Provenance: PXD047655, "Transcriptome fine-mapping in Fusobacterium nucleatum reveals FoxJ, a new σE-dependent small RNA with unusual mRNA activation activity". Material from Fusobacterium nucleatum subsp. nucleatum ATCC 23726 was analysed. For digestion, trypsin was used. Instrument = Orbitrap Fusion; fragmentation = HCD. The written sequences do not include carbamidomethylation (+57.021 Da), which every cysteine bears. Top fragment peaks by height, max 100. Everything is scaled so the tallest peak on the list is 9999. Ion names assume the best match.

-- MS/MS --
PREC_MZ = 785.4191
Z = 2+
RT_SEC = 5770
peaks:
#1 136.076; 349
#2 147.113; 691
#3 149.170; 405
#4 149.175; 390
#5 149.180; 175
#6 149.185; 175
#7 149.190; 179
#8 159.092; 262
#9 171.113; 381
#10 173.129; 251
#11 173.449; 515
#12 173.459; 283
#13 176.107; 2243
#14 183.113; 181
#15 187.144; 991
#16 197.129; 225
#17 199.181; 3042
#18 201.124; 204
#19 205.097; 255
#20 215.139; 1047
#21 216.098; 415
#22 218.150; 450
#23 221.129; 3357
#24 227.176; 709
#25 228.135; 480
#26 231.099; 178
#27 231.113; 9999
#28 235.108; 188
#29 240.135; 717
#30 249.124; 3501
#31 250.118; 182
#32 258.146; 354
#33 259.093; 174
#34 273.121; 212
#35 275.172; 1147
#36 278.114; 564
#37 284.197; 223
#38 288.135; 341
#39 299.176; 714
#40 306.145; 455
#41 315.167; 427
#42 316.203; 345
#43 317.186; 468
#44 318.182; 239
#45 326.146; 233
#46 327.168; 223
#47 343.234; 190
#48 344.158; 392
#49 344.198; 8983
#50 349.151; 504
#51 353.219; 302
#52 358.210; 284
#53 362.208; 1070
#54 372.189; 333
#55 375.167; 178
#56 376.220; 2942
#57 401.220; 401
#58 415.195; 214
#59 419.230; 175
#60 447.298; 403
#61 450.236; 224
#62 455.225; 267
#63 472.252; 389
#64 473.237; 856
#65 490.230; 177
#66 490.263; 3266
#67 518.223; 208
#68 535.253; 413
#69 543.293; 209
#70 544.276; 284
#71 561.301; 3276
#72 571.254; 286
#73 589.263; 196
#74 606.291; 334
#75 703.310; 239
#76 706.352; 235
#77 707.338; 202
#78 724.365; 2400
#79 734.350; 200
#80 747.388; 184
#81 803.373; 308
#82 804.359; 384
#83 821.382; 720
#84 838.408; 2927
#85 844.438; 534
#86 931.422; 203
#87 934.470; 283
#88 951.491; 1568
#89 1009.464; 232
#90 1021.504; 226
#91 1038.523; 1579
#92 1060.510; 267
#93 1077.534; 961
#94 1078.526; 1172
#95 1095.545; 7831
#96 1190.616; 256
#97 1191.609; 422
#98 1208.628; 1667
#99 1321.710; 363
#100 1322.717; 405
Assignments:
ion	m/z
y1	147.11
y2	218.15
y3	275.17
y4	376.22
y5	490.26
y6	561.30
y7	724.37
y8	838.41
y9	951.49
y10	1038.52
y11	1095.55
y12	1208.63
y13	1321.71
b2	249.12
b3	362.21
y2-NH3	201.12
y3-NH3	258.15
y4-H2O	358.21
y5-H2O	472.25
y5-NH3	473.24
y6-H2O	543.29
y6-NH3	544.28
y7-H2O	706.35
y7-NH3	707.34
y8-NH3	821.38
y9-NH3	934.47
y10-NH3	1021.50
y11-H2O	1077.53
y11-NH3	1078.53
y12-H2O	1190.62
y12-NH3	1191.61
b2-H2O	231.11
b3-H2O	344.20
a2	221.13
internal-IG	171.11
internal-TL-CO	187.14
internal-TL-H2O	197.13
internal-LI-CO	199.18
internal-TL	215.14
internal-NT	216.10
internal-LI	227.18
internal-LN	228.14
internal-YA	235.11
internal-NY-CO	250.12
internal-NTG	273.12
internal-NY	278.11
internal-LIG	284.20
internal-SLN	315.17
internal-ANTG	344.16
internal-NYA	349.15
internal-GSLN	372.19
Y immonium	136.08
y13 isotope	1322.72
What it could be: {"FTLIGSLNYANTGAK": 0.99}
Precursor error: +2.4 ppm
Matched intensity: 83%
Backbone bonds with an ion: 13 of 14
Taxon: Fusobacterium nucleatum
Stretches of unproven order: F1-T2